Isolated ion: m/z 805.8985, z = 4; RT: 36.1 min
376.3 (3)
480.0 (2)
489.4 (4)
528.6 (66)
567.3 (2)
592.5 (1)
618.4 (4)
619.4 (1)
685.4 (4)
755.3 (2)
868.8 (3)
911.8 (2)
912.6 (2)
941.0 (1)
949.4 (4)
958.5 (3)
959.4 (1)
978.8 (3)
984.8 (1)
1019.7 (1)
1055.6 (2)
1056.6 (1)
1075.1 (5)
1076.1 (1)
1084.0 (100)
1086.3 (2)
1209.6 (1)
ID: [Acetyl]-SAATHSPMMQVASGNGDRDPLPPGWEIK[TMT6plex] (prob. 90%)
PTMs: acetylation on the N-terminus and a TMT 6/10/11-plex tag on K28
Monoisotopic mass: 3219.5644 Da
Bond coverage: 5 of 27
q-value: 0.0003
From protein: BAG family molecular chaperone regulator 3 (BAG3, O95817)
Neutral mass: 3219.565 Da
Matched peaks:
376.3: y1
489.4: y2
528.6: y7(2+)
618.4: y3
619.4: y3+i
958.5: y6
959.4: y6+i
1055.6: y7
1056.6: y7+i

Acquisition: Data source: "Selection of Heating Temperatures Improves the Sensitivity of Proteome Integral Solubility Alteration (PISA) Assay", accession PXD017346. This one is from Homo sapiens. Conditions of this sample: material: cell line lysate. Protease used: trypsin. The peptide ions were fragmented by CID; the mass spectrometer was Orbitrap Fusion. Fragment m/z values are accurate only to about 0.5.